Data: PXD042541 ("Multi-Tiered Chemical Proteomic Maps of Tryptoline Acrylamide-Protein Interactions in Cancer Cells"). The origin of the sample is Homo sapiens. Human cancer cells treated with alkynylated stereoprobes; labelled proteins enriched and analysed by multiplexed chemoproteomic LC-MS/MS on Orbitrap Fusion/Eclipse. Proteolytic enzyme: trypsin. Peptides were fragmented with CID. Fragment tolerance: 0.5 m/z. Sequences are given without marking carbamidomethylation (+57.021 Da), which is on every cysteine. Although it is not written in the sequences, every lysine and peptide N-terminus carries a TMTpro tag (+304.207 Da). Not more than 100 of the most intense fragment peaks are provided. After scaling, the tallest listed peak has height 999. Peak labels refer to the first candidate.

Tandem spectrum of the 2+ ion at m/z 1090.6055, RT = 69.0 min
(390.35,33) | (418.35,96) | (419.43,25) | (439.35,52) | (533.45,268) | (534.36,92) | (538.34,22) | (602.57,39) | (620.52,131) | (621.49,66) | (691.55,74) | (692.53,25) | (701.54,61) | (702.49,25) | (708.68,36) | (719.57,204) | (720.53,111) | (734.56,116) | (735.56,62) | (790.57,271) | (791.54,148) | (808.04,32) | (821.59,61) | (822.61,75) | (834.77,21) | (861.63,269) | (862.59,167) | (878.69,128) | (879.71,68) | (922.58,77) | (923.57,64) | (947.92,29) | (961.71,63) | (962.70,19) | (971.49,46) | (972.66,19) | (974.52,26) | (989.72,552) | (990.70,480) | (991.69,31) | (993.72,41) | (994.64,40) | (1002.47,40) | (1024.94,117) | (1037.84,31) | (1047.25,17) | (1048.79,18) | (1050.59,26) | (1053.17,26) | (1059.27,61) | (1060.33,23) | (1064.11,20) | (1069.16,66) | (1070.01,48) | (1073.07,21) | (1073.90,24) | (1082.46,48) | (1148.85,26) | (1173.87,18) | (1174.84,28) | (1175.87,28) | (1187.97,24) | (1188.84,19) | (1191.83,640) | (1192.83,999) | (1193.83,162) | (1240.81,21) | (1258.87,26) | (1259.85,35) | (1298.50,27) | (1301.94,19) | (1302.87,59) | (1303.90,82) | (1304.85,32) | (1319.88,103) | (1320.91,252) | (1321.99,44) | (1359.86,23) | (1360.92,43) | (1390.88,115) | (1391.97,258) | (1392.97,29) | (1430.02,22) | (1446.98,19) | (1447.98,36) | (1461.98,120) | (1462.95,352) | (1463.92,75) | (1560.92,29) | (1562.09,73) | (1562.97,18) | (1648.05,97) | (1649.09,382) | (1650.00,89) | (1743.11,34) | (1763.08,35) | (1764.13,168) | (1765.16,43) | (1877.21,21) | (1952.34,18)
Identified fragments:
- 439.35: y(3)+ +YTR
- 538.34: y(4)+ +V
- 734.56: y(6)+ +PV
- 821.59: y(7)+ +S
- 922.58: y(8)+ +T
- 993.72: y(9)+ +A
- 1191.83: y(11)+ +PT
- 1319.88: y(12)+ +Q
- 1390.88: y(13)+ +A
- 1461.98: y(14)+ +A
- 1560.92: y(15)+ +V
- 1648.05: y(16)+ +S
- 1763.08: y(17)+ +D
- 418.35: b(1)+ +I
- 533.45: b(2)+ +D
- 620.52: b(3)+ +S
- 719.57: b(4)+ +V
- 790.57: b(5)+ +A
- 861.63: b(6)+ +A
- 989.72: b(7)+ +Q
- 1258.87: b(10)+ +PTA
- 1359.86: b(11)+ +T
- 1446.98: b(12)+ +S
- 1174.84: y(11)-NH3+
- 1302.87: y(12)-NH3+
- 602.57: b(3)-H2O+
- 701.54: b(4)-H2O+
- 1240.81: b(10)-H2O+
- 1430.02: b(12)-NH3+
- 390.35: a(1)+
- 691.55: a(4)+
- 961.71: a(7)+
- 1877.21: a(16)+
- 419.43: b(1)+ isotope
- 534.36: b(2)+ isotope
- 621.49: b(3)+ isotope
- 702.49: b(4)-H2O+ isotope
- 720.53: b(4)+ isotope
- 735.56: y(6)+ isotope
- 791.54: b(5)+ isotope
- 862.59: b(6)+ isotope
What it could be:
1. IDSVAAQPTATSPVVYTR - very strong, 99%
Modifications: only the fixed ones; Molecular formula: C90[13C]7H159N23[15N]2O31; Theoretical neutral mass: 2179.1809 Da; Precursor mass error: +7.1 ppm; Bond coverage: 13 of 17; Organism: Homo sapiens; Measured neutral mass: 2179.196 Da; Order not shown by the fragments: P8-T9, P13-V14, Y16-R18